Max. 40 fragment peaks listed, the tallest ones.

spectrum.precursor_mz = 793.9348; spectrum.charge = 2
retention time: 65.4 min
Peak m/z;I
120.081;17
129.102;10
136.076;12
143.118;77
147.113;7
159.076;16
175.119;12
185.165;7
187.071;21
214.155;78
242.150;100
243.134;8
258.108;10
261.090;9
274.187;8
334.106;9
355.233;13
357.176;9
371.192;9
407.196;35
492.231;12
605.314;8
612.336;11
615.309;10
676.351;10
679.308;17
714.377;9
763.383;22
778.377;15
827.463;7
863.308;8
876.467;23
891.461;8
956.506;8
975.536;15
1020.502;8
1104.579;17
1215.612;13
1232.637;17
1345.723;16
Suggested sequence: (+57.02)-LAIQEVISALTDEK [0.65]
Annotated peaks: 242.150 [b2], 214.155 [a2], 143.118 [a1], 876.467 [y8], 763.383 [y7], 1232.637 [y11], 1104.579 [y10], 1345.723 [y12], 159.076 [int. SA], 975.536 [y9], 1215.612 [y11-NH3], 355.233 [b3], 492.231 [y4], 612.336 [b5], 676.351 [y6], 258.108 [int. QE], 129.102 [y1-H2O], 371.192 [int. IQE], 357.176 [int. QEV], 605.314 [y5], 147.113 [y1]

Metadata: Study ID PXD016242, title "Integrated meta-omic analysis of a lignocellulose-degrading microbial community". Experimental condition: organism: SEM1b microbial consortium (Ruminiclostridium thermocellum, Coprothermobacter proteolyticus, Methanothermobacter thermautotrophicus and others); material: cells from culture; medium: spruce cellulose medium; time: 23 h. Digestion protease: trypsin. Instrument: Q Exactive, HCD.